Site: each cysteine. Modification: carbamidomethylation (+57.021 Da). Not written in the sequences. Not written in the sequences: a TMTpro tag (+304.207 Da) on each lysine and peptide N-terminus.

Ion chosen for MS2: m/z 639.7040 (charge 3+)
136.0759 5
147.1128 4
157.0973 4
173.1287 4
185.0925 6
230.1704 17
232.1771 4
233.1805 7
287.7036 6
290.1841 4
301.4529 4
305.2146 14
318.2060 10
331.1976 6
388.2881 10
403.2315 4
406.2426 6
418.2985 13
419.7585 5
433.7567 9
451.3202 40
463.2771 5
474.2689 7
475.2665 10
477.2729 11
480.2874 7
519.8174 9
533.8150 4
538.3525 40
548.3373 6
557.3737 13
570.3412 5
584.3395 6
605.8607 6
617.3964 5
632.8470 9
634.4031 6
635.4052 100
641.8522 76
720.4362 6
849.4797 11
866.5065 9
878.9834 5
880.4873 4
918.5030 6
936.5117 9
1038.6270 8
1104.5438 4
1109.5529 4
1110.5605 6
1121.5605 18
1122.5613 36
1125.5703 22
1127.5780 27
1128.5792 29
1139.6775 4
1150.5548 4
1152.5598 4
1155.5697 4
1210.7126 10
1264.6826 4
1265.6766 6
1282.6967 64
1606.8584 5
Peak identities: 451.3202 y1 +K; 538.3525 y2 +S; 635.4052 y3 +P; 318.2060 y3 2+; 418.2985 b1 +I; 287.7036 b2 2+ +R; 866.5065 b4 +YE; 433.7567 b4 2+; 477.2729 b5 2+ +S; 533.8150 b6 2+ +L; 584.3395 b7 2+ +T; 1282.6967 b8 +D; 641.8522 b8 2+; 617.3964 y3-H2O; 474.2689 y6-NH3 2+; 557.3737 b2-NH3; 720.4362 b3-NH3; 849.4797 b4-NH3; 936.5117 b5-NH3; 1264.6826 b8-H2O; 1265.6766 b8-NH3; 632.8470 b8-H2O 2+; 157.0973 int PS-CO; 185.0925 int PS; 136.0759 imm. Y; 305.2146 intact tag
Best candidate: IRYESLTDPSK 0.99
Calculated monoisotopic mass: 1916.0864 Da
Matched intensity: 60%
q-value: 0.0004
Stretches of unproven order: Y3-E4

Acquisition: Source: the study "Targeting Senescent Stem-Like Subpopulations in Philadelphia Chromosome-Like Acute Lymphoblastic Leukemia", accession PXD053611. Species: Mus musculus. Sample conditions: run type: fraction series; material: leukemia cells from xenograft; health: CRLF2-rearranged Ph-like B-cell acute lymphoblastic leukemia; treatment: ruxolitinib in vivo; extract: TiO2 phosphopeptide enrichment; mixed channels: ruxolitinib 0, 3, 7, 28, 56 days in two xenograft models; fraction: 19. enzyme=trypsin. The measurements used Q Exactive HF as the mass spectrometer and HCD for fragmentation.